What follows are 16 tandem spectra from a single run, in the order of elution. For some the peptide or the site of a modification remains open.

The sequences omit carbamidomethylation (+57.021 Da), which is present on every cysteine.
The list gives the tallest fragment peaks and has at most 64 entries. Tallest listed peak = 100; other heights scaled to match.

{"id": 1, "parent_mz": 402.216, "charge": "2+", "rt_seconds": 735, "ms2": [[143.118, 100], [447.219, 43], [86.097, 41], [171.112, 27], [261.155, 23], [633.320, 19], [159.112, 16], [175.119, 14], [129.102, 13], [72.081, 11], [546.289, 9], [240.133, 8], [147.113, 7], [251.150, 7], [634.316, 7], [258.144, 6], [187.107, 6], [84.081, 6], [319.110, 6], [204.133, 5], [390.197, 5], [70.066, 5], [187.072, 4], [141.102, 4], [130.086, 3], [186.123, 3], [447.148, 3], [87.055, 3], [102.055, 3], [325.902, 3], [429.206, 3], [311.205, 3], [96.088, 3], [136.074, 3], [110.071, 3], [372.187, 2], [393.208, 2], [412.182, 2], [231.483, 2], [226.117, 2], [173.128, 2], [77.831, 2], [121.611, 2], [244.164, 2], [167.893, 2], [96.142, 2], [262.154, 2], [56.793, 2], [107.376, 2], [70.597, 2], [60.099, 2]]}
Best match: GLSVGEGGK
Confidence: 99%
Alternatives: none
Mods: none | Formula: C33H58N10O13 | Bonds covered: 7 of 8 | Taxon: Aspergillus brasiliensis | Order not fixed by the main ion series: G1-L2
Marked peaks:
72.081 → imm V
84.081 → imm K-NH3
86.097 → imm L/I
102.055 → imm E
129.102 → y1-H2O
130.086 → y1-NH3
143.118 → a2
147.113 → y1
171.112 → b2
186.123 → y2-H2O
187.072 → int(GE)
187.107 → y2-NH3
204.133 → y2
240.133 → b3-H2O
258.144 → b3
261.155 → y3
372.187 → y4-H2O
390.197 → y4
393.208 → parent-H2O(2+)
429.206 → y5-H2O
447.219 → y5
546.289 → y6
633.320 → y7

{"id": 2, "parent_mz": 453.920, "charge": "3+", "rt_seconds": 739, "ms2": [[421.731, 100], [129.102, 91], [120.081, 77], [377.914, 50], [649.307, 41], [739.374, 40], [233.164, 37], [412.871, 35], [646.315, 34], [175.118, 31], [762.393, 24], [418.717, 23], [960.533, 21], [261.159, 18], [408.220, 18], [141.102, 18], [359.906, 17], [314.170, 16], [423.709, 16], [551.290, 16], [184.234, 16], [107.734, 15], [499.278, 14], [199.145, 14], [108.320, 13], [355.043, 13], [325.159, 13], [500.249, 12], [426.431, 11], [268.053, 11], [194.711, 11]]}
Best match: GKDVVVLGCEKR
Confidence: 90%
Alternatives: none
Mods: only the fixed ones | Formula: C57H102N18O18S | Bonds covered: 5 of 11 | Taxon: Aspergillus brasiliensis | Order not fixed by the main ion series: G1-V4, G8-K11
Marked peaks:
175.118 → y1
325.159 → y5(2+)
499.278 → b5
649.307 → y5
762.393 → y6
960.533 → y8

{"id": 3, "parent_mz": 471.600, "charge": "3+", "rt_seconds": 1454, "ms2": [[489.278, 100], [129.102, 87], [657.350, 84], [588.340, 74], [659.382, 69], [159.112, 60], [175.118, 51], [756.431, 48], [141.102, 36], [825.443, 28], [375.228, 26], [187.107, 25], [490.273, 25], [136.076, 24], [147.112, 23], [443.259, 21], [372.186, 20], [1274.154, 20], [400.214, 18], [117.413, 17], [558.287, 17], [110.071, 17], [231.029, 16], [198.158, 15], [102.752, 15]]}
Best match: SVAKGDVPAVNSIR
Confidence: 99%
Alternatives: none
Mods: none | Formula: C60H105N19O20 | Bonds covered: 9 of 13 | Taxon: Aspergillus brasiliensis | Order not fixed by the main ion series: S1-V2, A3-G5, S12-I13
Marked peaks:
159.112 → a2
175.118 → y1
187.107 → b2
372.186 → int(AKGD)
375.228 → y3
400.214 → int(KGDV)
443.259 → b5
489.278 → y4
558.287 → b6
588.340 → y5
657.350 → b7
659.382 → y6
756.431 → y7
825.443 → b9

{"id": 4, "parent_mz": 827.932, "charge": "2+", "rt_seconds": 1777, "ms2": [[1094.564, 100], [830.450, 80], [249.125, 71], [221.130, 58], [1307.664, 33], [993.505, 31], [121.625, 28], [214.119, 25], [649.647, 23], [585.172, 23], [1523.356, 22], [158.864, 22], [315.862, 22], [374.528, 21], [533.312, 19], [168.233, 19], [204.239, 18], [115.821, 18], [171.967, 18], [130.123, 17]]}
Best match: TFVNVTYGPNASTRK
Confidence: 90%
Alternatives: none
Mods: none | Formula: C73H115N21O23 | Bonds covered: 5 of 14 | Taxon: Aspergillus brasiliensis | Order not fixed by the main ion series: T1-F2, N4-V5, G8-K15
Marked peaks:
214.119 → int(VN)
221.130 → a2
249.125 → b2
830.450 → y8
993.505 → y9
1094.564 → y10
1307.664 → y12

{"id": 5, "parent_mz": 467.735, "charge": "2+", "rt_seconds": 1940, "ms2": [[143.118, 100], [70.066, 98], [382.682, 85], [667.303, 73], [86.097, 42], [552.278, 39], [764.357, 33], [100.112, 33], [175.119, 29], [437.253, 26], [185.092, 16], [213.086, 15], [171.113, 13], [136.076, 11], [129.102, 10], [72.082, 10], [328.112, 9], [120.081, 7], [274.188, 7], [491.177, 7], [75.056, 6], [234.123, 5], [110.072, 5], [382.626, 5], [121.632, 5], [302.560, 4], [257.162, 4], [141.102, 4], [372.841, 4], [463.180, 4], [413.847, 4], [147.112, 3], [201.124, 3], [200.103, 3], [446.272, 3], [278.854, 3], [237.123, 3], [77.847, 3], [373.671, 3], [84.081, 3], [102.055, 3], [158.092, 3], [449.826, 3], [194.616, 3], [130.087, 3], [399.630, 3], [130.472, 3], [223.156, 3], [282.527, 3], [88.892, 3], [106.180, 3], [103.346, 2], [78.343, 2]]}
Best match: GIPDDYVR
Confidence: 99%
Alternatives: none
Mods: none | Formula: C41H63N11O14 | Bonds covered: 6 of 7 | Taxon: Aspergillus brasiliensis | Order not fixed by the main ion series: G1-I2
Marked peaks:
70.066 → imm P
72.082 → imm V
86.097 → imm L/I
136.076 → imm Y
143.118 → a2
158.092 → y1-NH3
171.113 → b2
175.119 → y1
185.092 → int(PD-CO)
213.086 → int(PD)
257.162 → y2-NH3
274.188 → y2
328.112 → int(PDD)
382.682 → y6(2+)
437.253 → y3
491.177 → int(PDDY)
552.278 → y4
667.303 → y5
764.357 → y6

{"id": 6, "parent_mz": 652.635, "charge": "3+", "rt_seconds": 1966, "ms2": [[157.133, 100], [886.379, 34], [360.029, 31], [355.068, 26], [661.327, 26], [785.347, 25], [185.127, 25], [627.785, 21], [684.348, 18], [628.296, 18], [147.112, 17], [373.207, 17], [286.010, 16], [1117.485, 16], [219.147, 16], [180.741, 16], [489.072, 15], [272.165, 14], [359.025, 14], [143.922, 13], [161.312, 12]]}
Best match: ALSDSVEHFGHDHEFTK
Confidence: 90%
Alternatives: none
Mods: none | Formula: C86H122N24O29 | Bonds covered: 7 of 16 | Taxon: Aspergillus brasiliensis | Order not fixed by the main ion series: A1-L2, S5-E7, F9-D12, H13-T16
Marked peaks:
147.112 → y1
157.133 → a2
185.127 → b2
272.165 → b3
627.785 → y10(2+)
661.327 → y5
785.347 → y13(2+)
886.379 → y15(2+)
1117.485 → y9

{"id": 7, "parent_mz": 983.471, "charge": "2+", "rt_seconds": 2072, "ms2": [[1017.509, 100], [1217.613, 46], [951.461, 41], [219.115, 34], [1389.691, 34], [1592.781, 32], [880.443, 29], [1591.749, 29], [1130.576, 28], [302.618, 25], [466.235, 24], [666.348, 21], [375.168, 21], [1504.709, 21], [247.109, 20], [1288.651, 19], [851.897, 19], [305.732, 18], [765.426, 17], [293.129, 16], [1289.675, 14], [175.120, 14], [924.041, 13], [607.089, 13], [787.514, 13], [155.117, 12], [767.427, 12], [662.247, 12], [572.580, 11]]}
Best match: M(+15.99)VQSDTASIHDVTVQYR
Confidence: 99%
Alternatives: none
Mods: oxidation on M1 | Formula: C82H132N24O30S | Bonds covered: 13 of 16 | Taxon: Aspergillus brasiliensis | Order not fixed by the main ion series: M1-V2, T13-V14, Q15-Y16
Marked peaks:
175.120 → y1
219.115 → a2
247.109 → b2
375.168 → b3
466.235 → y3
666.348 → y5
765.426 → y6
851.897 → y15-NH3(2+)
880.443 → y7
951.461 → parent-CH4SO(2+)
1017.509 → y8
1130.576 → y9
1217.613 → y10
1288.651 → y11
1389.691 → y12
1504.709 → y13
1591.749 → y14

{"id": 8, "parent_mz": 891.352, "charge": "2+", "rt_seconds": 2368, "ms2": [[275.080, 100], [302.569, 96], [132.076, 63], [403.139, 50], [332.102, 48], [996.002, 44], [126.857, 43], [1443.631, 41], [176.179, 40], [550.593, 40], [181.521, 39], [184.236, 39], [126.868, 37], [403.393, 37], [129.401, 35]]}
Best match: NCGAFSSEEVEDYM(+15.99)K
Confidence: 60%
Alternatives: anything else (prob. 40%)
Marked peaks:
275.080 → b2
332.102 → b3
403.139 → b4
1443.631 → y13-CH4SO

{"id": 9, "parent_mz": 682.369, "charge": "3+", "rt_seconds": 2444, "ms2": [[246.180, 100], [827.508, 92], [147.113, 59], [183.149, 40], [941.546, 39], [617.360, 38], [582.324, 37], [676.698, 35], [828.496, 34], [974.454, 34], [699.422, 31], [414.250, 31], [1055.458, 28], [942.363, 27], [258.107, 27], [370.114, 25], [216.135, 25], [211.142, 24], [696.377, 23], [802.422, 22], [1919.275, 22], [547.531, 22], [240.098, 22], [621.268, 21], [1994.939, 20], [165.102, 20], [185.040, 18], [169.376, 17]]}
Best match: QEISKEEFLNPIKQDVK
Confidence: 90%
Alternatives: none
Mods: none | Formula: C91H149N23O30 | Bonds covered: 6 of 16 | Taxon: Aspergillus brasiliensis | Order not fixed by the main ion series: Q1-E2, I3-L9, P11-I12, K13-D15
Marked peaks:
147.113 → y1
183.149 → int(PI-CO)
211.142 → int(PI)
216.135 → int(SK)
240.098 → b2-H2O
246.180 → y2
258.107 → b2
414.250 → y7(2+)
582.324 → int(PIKQD)
617.360 → y5
941.546 → y8

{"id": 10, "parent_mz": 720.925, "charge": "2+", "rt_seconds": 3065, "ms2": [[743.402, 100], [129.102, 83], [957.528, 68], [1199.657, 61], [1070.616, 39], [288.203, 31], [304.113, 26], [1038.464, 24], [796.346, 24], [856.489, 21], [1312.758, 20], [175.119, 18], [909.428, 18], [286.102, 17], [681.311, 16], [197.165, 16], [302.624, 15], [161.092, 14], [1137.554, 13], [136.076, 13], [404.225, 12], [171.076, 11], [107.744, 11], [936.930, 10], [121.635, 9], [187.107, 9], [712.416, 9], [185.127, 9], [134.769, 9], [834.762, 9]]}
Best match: KIEITLPIETQR
Confidence: 99%
Alternatives: none
Mods: none | Formula: C64H113N17O20 | Bonds covered: 8 of 11 | Taxon: Aspergillus brasiliensis | Order not fixed by the main ion series: P7-E9, T10-Q11
Marked peaks:
175.119 → y1
404.225 → y3
712.416 → parent-NH3(2+)
743.402 → y6
856.489 → y7
957.528 → y8
1070.616 → y9
1199.657 → y10
1312.758 → y11
Probable co-eluting peptide: STDVEIDYDDIR/2 at m/z 720.83, with y2 288.203, b3 304.113, y6 796.346, y7 909.428, y8 1038.464

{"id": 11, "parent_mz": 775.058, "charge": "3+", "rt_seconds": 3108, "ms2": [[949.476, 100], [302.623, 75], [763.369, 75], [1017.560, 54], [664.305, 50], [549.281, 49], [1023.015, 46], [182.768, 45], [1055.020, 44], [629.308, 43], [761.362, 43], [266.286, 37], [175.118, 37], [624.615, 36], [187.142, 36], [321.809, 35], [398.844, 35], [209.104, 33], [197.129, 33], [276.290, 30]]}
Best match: LTGMAM(+15.99)RVPTSNVSVVDLTCR
Confidence: 55%
Alternatives: LTGM(+15.99)AMRVPTSNVSVVDLTCR (prob. 35%)
The site of the modification is ambiguous.
Taxon: Aspergillus brasiliensis
Marked peaks for the first candidate:
175.118 → y1
187.142 → a2
197.129 → b2-H2O
549.281 → y4
629.308 → b12-H2O(2+)
664.305 → y5
763.369 → y6
949.476 → y8
1023.015 → y19-CH4SO(2+)
1055.020 → y19(2+)

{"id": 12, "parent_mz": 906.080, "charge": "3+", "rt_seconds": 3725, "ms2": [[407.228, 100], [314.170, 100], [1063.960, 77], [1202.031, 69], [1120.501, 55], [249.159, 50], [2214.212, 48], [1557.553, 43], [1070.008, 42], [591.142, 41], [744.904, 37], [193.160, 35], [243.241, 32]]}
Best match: (+42.01)-ASIYIDEDVGRDDSTANGTESAPYK
Confidence: 60%
Alternatives: anything else (prob. 40%)
Marked peaks:
314.170 → b3
407.228 → y3
1063.960 → y20(2+)
1120.501 → y21(2+)
1202.031 → y22(2+)

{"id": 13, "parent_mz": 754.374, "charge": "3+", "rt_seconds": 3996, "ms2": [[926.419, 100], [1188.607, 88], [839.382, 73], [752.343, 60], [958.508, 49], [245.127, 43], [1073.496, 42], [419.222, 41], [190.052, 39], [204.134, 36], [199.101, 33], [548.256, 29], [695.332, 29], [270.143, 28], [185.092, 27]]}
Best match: KPFLELTETEFSSGFESQGK
Confidence: 90%
Alternatives: none
Mods: none | Formula: C102H153N23O35 | Bonds covered: 9 of 19 | Taxon: Aspergillus brasiliensis | Order not fixed by the main ion series: K1-E8, T9-E10, S17-Q18, G19-K20
Marked peaks:
204.134 → y2
245.127 → int(PF)
419.222 → y4
548.256 → y5
695.332 → y6
752.343 → y7
839.382 → y8
926.419 → y9
958.508 → b8
1073.496 → y10
1188.607 → b10

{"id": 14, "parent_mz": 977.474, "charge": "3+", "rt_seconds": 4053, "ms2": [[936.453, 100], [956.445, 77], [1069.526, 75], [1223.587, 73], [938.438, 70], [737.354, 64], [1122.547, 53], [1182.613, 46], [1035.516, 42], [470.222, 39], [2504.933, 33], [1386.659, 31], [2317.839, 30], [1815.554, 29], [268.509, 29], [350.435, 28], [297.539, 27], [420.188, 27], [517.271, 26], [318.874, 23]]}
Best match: HASTVEMTVLLSQM(+15.99)YTSVAQGYQNQK
Confidence: 90%
Alternatives: none
Mods: oxidation on M14 | Formula: C125H200N34O43S2 | Bonds covered: 10 of 25 | Taxon: Aspergillus brasiliensis | Order not fixed by the main ion series: H1-V9, S12-M14, A19-Q20, G21-Y22, Q23-K26
Marked peaks:
420.188 → b8-H2O(2+)
517.271 → y4
737.354 → y6
936.453 → y8
938.438 → b9-H2O
956.445 → b9
1035.516 → y9
1069.526 → b10
1122.547 → y10
1182.613 → b11
1223.587 → y11
1386.659 → y12

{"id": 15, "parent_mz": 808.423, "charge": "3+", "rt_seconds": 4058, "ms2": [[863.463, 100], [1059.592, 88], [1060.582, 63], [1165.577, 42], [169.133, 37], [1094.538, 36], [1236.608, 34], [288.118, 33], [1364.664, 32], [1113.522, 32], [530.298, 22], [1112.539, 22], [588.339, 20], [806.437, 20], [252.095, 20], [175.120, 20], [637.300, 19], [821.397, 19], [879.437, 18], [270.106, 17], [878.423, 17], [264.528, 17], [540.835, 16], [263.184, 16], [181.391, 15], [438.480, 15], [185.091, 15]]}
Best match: (+42.01)-STGLDIVHTAGAAQPVGPYSQAIK
Confidence: 90%
Alternatives: none
Mods: acetylation on the N-terminus | Formula: C107H171N29O35 | Bonds covered: 7 of 23 | Taxon: Aspergillus brasiliensis | Order not fixed by the main ion series: S1-G3, L4-G11, P15-V16, P18-K24
Marked peaks:
270.106 → b3-H2O
288.118 → b3
530.298 → y10(2+)
806.437 → y7
863.463 → y8
1059.592 → y10
1094.538 → b11
1165.577 → b12
1236.608 → b13
1364.664 → b14

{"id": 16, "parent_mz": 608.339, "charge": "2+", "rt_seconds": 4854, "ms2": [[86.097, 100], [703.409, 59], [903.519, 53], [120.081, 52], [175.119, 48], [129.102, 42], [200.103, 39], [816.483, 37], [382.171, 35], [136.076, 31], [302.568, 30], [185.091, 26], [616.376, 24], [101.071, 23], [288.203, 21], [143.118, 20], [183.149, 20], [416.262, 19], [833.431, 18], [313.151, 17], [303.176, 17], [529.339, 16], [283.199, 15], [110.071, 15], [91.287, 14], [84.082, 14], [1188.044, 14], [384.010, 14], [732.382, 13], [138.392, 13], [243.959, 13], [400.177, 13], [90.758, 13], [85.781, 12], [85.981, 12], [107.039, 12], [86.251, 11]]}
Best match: (+42.01)-AAQSLSSLLQR
Confidence: 99%
Alternatives: none
Mods: acetylation on the N-terminus | Formula: C51H90N16O18 | Bonds covered: 9 of 10 | Taxon: Aspergillus brasiliensis | Order not fixed by the main ion series: A1-A2
Marked peaks:
86.097 → imm L/I
101.071 → imm Q
175.119 → y1
185.091 → b2
200.103 → int(AQ)
303.176 → y2
313.151 → b3
382.171 → b4-H2O
400.177 → b4
416.262 → y3
529.339 → y4
616.376 → y5
703.409 → y6
816.483 → y7
903.519 → y8

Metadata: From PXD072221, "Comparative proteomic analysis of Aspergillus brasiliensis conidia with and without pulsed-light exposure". The sample was sourced from Aspergillus brasiliensis CBS 101740. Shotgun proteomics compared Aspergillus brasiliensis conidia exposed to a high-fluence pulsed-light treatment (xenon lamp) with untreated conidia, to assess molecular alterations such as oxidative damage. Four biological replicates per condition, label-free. Protease used: trypsin. The data come from Q Exactive HF.